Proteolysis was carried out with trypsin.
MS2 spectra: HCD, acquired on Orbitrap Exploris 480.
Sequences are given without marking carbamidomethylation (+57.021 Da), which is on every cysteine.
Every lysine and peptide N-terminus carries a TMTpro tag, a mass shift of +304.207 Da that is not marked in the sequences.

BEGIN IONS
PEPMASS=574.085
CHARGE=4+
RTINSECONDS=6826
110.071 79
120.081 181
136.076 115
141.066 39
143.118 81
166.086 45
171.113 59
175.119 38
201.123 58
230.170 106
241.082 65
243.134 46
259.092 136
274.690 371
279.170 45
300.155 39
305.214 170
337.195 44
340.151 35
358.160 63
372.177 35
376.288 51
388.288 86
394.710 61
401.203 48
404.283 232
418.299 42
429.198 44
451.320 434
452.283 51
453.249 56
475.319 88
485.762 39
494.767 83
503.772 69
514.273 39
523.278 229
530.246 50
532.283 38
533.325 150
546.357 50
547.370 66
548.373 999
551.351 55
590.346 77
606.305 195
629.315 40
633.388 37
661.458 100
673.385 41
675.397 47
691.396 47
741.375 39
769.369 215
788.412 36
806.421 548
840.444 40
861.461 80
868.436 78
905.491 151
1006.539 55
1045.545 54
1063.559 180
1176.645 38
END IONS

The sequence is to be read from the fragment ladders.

Neutral mass 2292.311 Da (precursor m/z 574.085, 4+).

For the y series, read from the C-terminus and start from water plus a proton (19.018):
y1 451.320: +432.302 = K(+304.21)
y2 548.373: +97.053 = P
y3 661.458: +113.085 = L/I
Going from the last y ion to the whole peptide (MH+): 1631.86 = residues not identified by this step

b ladder from the N-terminus, baseline proton = 1.007:
b1 404.283: +403.276 = V with the terminal +304.21
b2 533.325: +129.042 = E
b3 590.346: +57.021 = G
b4 691.396: +101.050 = T
b5 806.421: +115.025 = D
b6 905.491: +99.070 = V
b7 1006.539: +101.048 = T
b8 1063.559: +57.020 = G
b9 1176.645: +113.086 = L/I

b 1176.645 plus y 661.458 differs from the neutral mass plus two protons by 456.22 = residues not identified by this step

What the steps support is VEGTDVTGL[456.22]LPK; they leave the rest open. Read L as L or I.

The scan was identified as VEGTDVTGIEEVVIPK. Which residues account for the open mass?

456.22 Da is EEVV, whose residues add up to 456.222.
The whole peptide comes to 2292.307 Da, against 2292.311 measured.

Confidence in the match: 0.99
Labelled peaks: y1 at 451.320, y2 at 548.373, y2^2+ at 274.690, y3 at 661.458, b1 at 404.283, b2 at 533.325, b3 at 590.346, b4 at 691.396, b5 at 806.421, b6 at 905.491, b7 at 1006.539, b8 at 1063.559, b9 at 1176.645, b4-18 at 673.385, b5-18 at 788.412, b8-18 at 1045.545, a1 at 376.288, int GI-28 at 143.118, int GI at 171.113, int VT at 201.123, int EE-18 at 241.082, int IE at 243.134, int EE at 259.092, int GIE at 300.155, int EEV-18 at 340.151, int EEV at 358.160, int IEE at 372.177, int TGIE at 401.203, int GIEE at 429.198, intact tag at 305.214